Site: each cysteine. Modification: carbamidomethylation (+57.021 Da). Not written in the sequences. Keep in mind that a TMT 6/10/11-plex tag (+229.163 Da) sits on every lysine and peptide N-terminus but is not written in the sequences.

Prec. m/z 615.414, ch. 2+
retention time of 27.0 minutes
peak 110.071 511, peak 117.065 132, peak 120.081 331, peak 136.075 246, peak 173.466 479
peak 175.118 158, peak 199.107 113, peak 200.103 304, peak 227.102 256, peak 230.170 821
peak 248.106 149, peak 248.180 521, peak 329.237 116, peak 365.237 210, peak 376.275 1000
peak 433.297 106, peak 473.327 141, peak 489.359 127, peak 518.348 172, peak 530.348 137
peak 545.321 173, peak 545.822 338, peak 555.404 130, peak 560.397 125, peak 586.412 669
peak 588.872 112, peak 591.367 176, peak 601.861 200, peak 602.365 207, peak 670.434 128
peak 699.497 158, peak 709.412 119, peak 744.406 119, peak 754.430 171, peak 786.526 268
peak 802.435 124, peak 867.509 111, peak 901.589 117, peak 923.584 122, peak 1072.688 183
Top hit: VLIDAIK
Conf.: very high
Elemental formula: C52[13C]8H106N10[15N]2O14 | Calculated mass: 1228.8161 Da | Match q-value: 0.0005 | Protein match: Condensin complex subunit 3-like protein (CTHT_0070310, G0SHK2) | Location: 468-474 | Taxon: Chaetomium thermophilum | Measured neutral mass: 1228.813 Da | Order taken from the database: none
What each peak is:
376.275 y1
489.359 y2
560.397 y3
901.589 y6
329.237 b1
555.404 b3
670.434 b4
230.170 whole tag

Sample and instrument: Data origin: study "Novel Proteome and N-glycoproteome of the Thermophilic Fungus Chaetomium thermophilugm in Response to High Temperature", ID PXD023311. The sample under study is from Thermochaetoides thermophila. Conditions of this sample: strain: CGMCC 3.17990; material: mycelium; medium: CCM medium; time: 3 days growth; temperature: 30, 50 and 55 °C mixed in one TMT set; fraction: 16. The protein sample was treated with trypsin for digestion. Measured on Q Exactive Plus (HCD).